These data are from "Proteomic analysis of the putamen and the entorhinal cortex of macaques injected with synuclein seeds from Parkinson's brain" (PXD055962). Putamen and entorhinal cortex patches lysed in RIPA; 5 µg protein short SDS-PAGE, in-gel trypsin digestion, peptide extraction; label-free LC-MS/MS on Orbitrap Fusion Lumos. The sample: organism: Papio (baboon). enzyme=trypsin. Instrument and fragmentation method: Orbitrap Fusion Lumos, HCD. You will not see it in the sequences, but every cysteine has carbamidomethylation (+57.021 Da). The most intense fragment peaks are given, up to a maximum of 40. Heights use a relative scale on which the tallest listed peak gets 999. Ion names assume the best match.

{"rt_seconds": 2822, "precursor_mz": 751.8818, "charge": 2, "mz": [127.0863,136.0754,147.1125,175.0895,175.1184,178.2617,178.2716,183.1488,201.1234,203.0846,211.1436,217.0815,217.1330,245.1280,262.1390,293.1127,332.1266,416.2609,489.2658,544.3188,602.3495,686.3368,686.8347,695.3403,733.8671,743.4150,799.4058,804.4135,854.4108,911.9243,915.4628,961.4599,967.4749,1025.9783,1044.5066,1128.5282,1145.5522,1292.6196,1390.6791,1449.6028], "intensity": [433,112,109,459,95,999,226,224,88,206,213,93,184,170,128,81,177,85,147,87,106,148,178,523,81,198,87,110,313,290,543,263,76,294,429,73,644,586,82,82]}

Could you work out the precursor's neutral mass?
Taking the proton mass 1.00728 off the m/z and then multiplying by 2 gives 1501.749 Da.

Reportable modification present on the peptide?
No, nothing to report.

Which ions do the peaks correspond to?
y10	1145.5522
y11	1292.6196
y8	915.4628
y12++	695.3403
y9	1044.5066
a2	183.1488
b2	211.1436
y6	743.4150
PF-CO internal	217.1330
y12-H2O++ isotope	686.8347
PF internal	245.1280
y12-H2O++	686.3368
y1	175.1184
y4	544.3188
y3	416.2609
y10-NH3	1128.5282

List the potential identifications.
LPFTEGDAQQLQR - 99%
Likely interfering peptide: AMEVDERPTEQYSDIGGLDK/3 at m/z 751.68, with y1 147.1125, b2 203.0846, y2 262.1390, b3 332.1266, y5 489.2658, y6 602.3495, y8 804.4135, y9 967.4749